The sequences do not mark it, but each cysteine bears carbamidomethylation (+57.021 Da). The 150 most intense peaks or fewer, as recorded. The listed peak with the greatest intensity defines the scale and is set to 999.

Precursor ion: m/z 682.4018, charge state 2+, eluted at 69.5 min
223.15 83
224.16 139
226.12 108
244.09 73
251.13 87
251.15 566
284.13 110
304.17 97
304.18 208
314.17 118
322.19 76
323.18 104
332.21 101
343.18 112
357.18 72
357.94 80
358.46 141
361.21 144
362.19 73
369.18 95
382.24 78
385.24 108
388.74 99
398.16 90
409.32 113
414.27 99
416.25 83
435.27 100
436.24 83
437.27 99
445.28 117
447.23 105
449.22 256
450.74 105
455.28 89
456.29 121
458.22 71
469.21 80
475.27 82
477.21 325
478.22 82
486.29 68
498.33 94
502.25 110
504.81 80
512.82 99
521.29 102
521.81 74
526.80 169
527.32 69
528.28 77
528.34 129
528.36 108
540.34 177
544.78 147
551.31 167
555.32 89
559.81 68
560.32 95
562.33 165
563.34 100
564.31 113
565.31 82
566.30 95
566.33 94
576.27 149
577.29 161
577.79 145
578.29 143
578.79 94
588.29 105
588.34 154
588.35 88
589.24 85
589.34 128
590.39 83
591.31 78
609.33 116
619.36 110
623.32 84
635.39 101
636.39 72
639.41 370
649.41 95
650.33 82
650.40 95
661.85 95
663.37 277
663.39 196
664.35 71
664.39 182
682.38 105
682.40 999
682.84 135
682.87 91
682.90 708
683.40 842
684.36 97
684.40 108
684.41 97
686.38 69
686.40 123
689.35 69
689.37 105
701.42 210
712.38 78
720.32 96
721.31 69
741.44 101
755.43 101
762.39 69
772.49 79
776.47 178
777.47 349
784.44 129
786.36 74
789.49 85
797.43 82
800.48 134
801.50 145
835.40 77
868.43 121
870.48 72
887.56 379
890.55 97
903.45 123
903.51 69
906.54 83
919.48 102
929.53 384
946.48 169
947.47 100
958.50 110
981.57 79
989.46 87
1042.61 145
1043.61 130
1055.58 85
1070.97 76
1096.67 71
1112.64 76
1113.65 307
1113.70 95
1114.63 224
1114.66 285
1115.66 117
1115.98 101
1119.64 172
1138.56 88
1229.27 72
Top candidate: HIALEVILNDVK
Certainty: 95%
Mods: none
Calculated mass: 1362.7871 Da
Backbone bonds with an ion: 9 of 11
Precursor neutral mass: 1362.789 Da
Labelled peaks: 682.40 precursor^2; 683.40 precursor^2 M+2; 682.90 precursor^2 M+1; 251.15 b2; 929.53 y8; 1113.65 y10; 1114.66 y10 M+1; 701.42 y6; 304.18 b3-18; 663.39 b6; 776.47 b7; 588.34 y5; 1042.61 y9; 361.21 y3; 800.48 y7; 1043.61 y9 M+1; 314.17 int ALE; 445.28 b8^2; 1115.66 y10 M+2; 564.31 b5; 323.18 b6-18^2; 635.39 a6; 435.27 b4; 388.74 b7^2; 560.32 b10^2 M+1; 223.15 a2; 322.19 b3; 521.81 y9^2; 636.39 a6 M+1; 458.22 y4-17; 559.81 b10^2

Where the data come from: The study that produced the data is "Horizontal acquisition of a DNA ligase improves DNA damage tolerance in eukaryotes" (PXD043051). Taxon: Adineta vaga. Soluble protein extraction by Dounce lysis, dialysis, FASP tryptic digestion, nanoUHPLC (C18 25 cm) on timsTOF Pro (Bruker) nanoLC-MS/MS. Recorded for this sample: material: whole animal soluble protein extract. The protease here was trypsin. Data were collected on timsTOF Pro.